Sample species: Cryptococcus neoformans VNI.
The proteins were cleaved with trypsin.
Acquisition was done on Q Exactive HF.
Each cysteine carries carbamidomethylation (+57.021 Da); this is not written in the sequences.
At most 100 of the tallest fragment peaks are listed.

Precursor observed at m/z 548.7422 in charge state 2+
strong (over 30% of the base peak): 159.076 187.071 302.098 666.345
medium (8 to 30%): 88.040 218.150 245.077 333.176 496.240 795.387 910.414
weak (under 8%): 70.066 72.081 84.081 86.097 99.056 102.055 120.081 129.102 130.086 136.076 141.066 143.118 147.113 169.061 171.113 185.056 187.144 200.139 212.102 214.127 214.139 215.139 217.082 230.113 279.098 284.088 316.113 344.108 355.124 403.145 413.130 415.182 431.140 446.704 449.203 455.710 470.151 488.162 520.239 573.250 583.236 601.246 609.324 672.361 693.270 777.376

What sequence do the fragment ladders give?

The neutral mass calculated from the precursor m/z 548.7422 and charge 2+ is 1095.470 Da.

The y series is read from the C-terminus and starts from water plus a proton (19.018):
y1 147.113: +128.095 = K
y2 218.150: +71.037 = A
y3 333.176: +115.026 = D
y4 496.240: +163.064 = Y
y5 609.324: +113.084 = L/I
y6 666.345: +57.021 = G
y7 795.387: +129.042 = E
y8 910.414: +115.027 = D
Remaining mass between the last y ion and MH+: 186.06 = a gap that could be W, or A + D, or E + G

From the N-terminus, the b series, with one proton (1.007) as its origin:
b(n) 187.071: +186.064 = a gap that could be W, or A + D, or E + G
b(n) 302.098: +115.027 = D
b(n) 431.140: +129.042 = E
b(n) 488.162: +57.022 = G
b(n) 601.246: +113.084 = L/I

Together the steps give <186.064>DEGLYDAK, with each open stretch written as its mass. L = Leu or Ile.

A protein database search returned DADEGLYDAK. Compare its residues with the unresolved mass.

The gap of 186.064 is DA, calculated 186.064.
The peptide's calculated mass is 1095.472 Da.

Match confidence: very strong
Fragment assignments:
84.081	imm. K-NH3
86.097	imm. L/I
88.040	a1
102.055	imm. E
129.102	y1-H2O
130.086	y1-NH3
136.076	imm. Y
143.118	internal GL-CO
147.113	y1
159.076	a2
169.061	b2-H2O
171.113	internal GL
187.071	b2
200.139	y2-H2O
217.082	internal DE-CO
218.150	y2
245.077	internal DE
279.098	internal YD
284.088	b3-H2O
302.098	b3
316.113	internal ADE
333.176	y3
403.145	a4
413.130	b4-H2O
415.182	internal DEGL
431.140	b4
446.704	y8-H2O 2+
449.203	internal GLYD
455.710	y8 2+
470.151	b5-H2O
488.162	b5
496.240	y4
573.250	a6
583.236	b6-H2O
601.246	b6
609.324	y5
666.345	y6
777.376	y7-H2O
795.387	y7
910.414	y8